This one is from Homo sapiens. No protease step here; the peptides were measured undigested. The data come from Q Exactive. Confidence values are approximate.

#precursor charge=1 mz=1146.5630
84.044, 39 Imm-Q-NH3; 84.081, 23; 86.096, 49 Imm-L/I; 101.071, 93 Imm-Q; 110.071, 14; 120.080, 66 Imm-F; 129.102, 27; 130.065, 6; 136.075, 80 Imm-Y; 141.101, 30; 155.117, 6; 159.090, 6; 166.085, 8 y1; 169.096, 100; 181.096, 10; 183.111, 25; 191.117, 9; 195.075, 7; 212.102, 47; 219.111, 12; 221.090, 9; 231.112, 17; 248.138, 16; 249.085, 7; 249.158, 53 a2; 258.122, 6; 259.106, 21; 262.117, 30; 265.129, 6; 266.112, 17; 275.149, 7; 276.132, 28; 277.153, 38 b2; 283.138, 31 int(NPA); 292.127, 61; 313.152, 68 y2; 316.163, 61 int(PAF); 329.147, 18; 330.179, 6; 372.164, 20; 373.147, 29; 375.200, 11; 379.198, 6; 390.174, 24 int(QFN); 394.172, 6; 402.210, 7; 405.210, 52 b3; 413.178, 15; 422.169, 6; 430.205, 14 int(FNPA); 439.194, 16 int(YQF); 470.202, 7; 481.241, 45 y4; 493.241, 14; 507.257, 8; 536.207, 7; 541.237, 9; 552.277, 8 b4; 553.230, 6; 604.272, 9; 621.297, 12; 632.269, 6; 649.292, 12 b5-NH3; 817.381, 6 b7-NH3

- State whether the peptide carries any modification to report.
  Modifications to report: none.

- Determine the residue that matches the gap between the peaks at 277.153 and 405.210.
  The peaks are 128.057 apart, matching glutamine (Q) with residue mass 128.059.

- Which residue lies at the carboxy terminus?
  It is phenylalanine (F).

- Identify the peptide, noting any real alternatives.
  LYQFNPAFF - 99%

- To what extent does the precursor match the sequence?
  The error is +1.0 ppm, given a calculated m/z of 1146.5619.

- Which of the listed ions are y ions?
  y1, y2 and y4.

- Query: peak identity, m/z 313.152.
  The ion y2 accounts for m/z 313.152: the last 2 residues (FF), charge 1+.

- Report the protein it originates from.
  Eukaryotic translation initiation factor 3 subunit K (EIF3K, Q9UBQ5), residues 53 to 61.